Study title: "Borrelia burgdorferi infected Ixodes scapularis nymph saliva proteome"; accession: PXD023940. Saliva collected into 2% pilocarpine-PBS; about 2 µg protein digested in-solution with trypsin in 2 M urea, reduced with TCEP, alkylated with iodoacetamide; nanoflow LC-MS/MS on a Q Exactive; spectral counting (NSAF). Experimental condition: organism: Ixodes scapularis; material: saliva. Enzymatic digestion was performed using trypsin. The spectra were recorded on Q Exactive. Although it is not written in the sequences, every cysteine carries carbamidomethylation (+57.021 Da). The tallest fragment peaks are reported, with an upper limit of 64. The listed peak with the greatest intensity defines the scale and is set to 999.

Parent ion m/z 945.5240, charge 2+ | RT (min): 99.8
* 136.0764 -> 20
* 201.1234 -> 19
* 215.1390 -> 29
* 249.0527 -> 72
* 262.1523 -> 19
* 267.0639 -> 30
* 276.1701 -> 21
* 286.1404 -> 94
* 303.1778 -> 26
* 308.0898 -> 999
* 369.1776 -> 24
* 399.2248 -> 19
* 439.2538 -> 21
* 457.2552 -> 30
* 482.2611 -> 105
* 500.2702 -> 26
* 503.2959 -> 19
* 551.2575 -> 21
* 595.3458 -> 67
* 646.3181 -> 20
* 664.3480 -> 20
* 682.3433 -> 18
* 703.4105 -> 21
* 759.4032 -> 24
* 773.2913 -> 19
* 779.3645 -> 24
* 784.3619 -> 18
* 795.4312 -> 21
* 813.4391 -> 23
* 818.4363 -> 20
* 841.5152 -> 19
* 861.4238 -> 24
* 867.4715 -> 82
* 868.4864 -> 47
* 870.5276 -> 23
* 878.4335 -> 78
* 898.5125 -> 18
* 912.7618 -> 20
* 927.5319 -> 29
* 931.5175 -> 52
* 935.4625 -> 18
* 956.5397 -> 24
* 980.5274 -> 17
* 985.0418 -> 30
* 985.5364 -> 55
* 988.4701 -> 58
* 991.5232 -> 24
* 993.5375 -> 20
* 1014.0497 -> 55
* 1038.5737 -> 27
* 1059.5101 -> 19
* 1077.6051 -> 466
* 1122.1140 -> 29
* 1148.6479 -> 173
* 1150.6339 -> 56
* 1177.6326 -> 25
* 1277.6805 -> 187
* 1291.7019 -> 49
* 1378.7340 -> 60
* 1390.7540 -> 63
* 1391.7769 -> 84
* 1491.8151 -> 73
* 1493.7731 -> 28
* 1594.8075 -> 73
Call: DGILTIEAPLPALEAPNR
Estimated confidence: 0.90
Other candidates: n/a
Molecular formula: C84H140N22O27
Mass error: +4.0 ppm
Cleavages seen: 8 of 17
Neutral mass: 1889.033 Da
Order not fixed by the main ion series: D1-I3, P9-L10, P11-E14, A15-R18
Peak assignments: 1077.6051 [y(10)], 1277.6805 [y(12)], 1148.6479 [y(11)], 482.2611 [b(5)-H2O], 286.1404 [b(3)], 867.4715 [y(8)], 1491.8151 [y(14)], 595.3458 [b(6)-H2O], 1390.7540 [y(13)], 457.2552 [y(4)], 500.2702 [b(5)], 813.4391 [b(8)], 795.4312 [b(8)-H2O], 399.2248 [b(4)], 682.3433 [y(6)-NH3]